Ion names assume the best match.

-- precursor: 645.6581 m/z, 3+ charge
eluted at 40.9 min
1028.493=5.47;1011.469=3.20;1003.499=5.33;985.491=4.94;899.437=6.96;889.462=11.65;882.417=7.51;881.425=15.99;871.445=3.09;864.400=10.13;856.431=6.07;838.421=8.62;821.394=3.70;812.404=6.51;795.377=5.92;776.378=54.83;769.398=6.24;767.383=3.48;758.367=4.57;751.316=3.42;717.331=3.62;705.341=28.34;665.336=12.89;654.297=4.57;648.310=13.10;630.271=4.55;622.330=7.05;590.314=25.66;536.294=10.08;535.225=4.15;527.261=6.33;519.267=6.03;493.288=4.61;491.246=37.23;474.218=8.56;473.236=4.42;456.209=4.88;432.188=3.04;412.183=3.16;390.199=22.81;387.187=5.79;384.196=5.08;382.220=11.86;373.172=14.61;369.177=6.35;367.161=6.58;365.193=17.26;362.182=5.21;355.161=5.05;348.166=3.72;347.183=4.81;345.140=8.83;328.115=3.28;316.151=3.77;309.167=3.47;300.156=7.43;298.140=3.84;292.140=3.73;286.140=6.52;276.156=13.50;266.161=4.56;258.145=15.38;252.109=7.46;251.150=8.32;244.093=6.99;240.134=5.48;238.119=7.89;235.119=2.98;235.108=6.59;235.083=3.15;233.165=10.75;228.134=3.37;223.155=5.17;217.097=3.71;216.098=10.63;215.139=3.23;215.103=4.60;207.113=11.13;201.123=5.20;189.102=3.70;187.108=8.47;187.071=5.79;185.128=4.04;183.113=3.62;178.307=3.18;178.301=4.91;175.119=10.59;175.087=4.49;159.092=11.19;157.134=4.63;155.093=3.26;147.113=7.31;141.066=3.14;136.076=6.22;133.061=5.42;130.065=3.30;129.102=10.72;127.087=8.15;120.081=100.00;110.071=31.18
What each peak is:
y1 +K	147.11
y2 +E	276.16
y3 +N	390.20
y4 +T	491.25
y5 +V	590.31
y6 +D	705.34
y7 +A	776.38
y8 +I	889.46
b2 +LN	228.13
b3 +H	365.19
b4 +K[+43.0058]	536.29
b5 +E	665.34
b6 +F	812.40
b7 +S	899.44
y1-18	129.10
y2-18	258.15
y3-17	373.17
y4-18	473.24
y4-17	474.22
y7-18	758.37
y8-18	871.45
b3-18	347.18
b3-17	348.17
b4-17	519.27
b5-17	648.31
b6-17	795.38
b7-18	881.43
b7-17	882.42
b8-18	1028.49
int IA-28	157.13
int VT-18	183.11
int IA	185.13
int AD	187.07
int DV-28	187.11
int VT	201.12
int FS-28	207.11
int DV	215.10
int TN	216.10
int FS-18	217.10
int FS	235.11
int NE	244.09
int NH	252.11
int ADV	286.14
int DVT-18	298.14
int IAD	300.16
int HK[+43.0058]	309.17
int DVT	316.15
int TNE	345.14
int ADVT	387.19
imm H	110.07
imm F	120.08
Best match: LNHK[+43.0058]EFSFIADVTNEK
ID confidence: probable, 90%
PTMs: carbamylation on K4
Precursor error: -0.5 ppm
Share of listed intensity explained: 70%
Cleavages seen: 14 of 15
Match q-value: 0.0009
Order not shown by the fragments: L1-N2

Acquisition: The sample derives from Scylla paramamosain. The digesting enzyme was trypsin. Spectra were recorded on Orbitrap Fusion Lumos using HCD fragmentation.